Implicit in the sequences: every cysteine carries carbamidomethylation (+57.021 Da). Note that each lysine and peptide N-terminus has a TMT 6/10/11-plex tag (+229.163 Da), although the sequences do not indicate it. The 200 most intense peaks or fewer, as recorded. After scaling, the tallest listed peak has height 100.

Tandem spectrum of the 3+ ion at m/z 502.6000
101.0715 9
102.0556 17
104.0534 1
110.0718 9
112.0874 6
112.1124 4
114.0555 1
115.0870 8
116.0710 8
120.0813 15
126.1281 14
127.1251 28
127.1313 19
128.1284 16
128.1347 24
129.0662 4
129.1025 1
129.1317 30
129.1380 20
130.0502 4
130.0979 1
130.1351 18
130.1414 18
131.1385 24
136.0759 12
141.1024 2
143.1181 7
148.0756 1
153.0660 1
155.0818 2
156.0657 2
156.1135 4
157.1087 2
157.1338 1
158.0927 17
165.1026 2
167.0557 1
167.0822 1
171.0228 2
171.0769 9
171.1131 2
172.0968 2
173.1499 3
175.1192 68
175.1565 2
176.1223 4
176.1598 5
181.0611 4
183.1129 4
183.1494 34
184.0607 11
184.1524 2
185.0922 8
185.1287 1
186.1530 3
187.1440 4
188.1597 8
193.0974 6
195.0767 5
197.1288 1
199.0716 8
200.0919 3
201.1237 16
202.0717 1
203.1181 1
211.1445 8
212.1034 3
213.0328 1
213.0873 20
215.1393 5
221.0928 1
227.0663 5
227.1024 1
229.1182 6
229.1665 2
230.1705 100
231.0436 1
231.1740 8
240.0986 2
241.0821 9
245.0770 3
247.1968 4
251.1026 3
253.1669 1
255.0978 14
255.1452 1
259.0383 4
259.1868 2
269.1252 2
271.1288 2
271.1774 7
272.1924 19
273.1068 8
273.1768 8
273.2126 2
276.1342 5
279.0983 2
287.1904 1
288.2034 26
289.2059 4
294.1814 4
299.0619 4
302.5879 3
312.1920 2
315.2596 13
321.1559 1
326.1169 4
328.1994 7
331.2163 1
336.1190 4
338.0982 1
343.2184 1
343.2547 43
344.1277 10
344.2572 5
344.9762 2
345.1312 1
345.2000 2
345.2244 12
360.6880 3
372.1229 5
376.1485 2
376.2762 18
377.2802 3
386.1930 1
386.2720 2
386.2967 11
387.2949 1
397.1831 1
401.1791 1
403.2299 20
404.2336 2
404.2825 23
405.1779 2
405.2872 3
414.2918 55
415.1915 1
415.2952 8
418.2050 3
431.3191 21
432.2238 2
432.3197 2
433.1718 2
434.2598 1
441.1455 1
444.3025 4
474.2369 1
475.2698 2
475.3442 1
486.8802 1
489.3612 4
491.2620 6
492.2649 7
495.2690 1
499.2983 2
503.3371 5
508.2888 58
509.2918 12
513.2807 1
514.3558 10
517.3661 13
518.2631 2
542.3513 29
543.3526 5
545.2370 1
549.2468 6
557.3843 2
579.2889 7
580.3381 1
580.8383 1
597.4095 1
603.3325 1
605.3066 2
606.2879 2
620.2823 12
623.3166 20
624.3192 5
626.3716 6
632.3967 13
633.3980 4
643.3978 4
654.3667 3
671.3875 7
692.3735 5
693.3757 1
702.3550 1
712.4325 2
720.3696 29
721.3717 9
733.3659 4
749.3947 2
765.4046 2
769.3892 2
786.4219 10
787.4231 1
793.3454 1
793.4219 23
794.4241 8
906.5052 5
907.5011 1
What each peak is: {"101.07": "Q immonium", "102.06": "E immonium", "112.09": "R-NH3 immonium", "126.13": "reporter ion", "127.13": "reporter ion", "127.13": "reporter ion", "128.13": "reporter ion", "128.13": "reporter ion", "129.13": "reporter ion", "129.14": "reporter ion", "130.14": "reporter ion", "130.14": "reporter ion", "131.14": "reporter ion", "136.08": "Y immonium", "157.11": "y1-H2O", "158.09": "y1-NH3", "175.12": "y1", "176.12": "y1 13C", "230.17": "cleaved tag", "231.17": "cleaved tag 13C", "271.18": "y2-NH3", "288.20": "y2", "289.21": "y2 13C", "315.26": "a1", "328.20": "y3-NH3", "336.12": "internal-DYG", "343.25": "b1", "344.26": "b1 13C", "345.22": "y3", "360.69": "y6++", "376.15": "internal-PDY", "386.30": "a2", "414.29": "b2", "415.30": "b2 13C", "418.21": "y7++", "433.17": "internal-PDYG", "491.26": "y4-NH3", "508.29": "y4", "509.29": "y4 13C", "514.36": "a3", "542.35": "b3", "543.35": "b3 13C", "605.31": "y5-H2O", "606.29": "y5-NH3", "623.32": "y5", "624.32": "y5 13C", "643.40": "a4", "654.37": "b4-NH3", "671.39": "b4", "702.36": "y6-H2O", "720.37": "y6", "721.37": "y6 13C", "769.39": "b5-NH3", "786.42": "b5", "787.42": "b5 13C"}
Possible peptides:
* LAQEDPDYGLR (confidence 99%)
Modifications: only the fixed ones | Elemental formula: C63[13C]4H105N16[15N]O22 | Monoisotopic mass: 1504.7725 Da | Intensity explained: 57% | Cleavages seen: 10 of 10 | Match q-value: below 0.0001 | Observed mass: 1504.778 Da

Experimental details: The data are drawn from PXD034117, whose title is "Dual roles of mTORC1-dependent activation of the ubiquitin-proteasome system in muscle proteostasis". The analysed material came from Mus musculus. Recorded for this sample: material: skeletal muscle. Proteins were subjected to digestion with trypsin. Run on Q Exactive HF.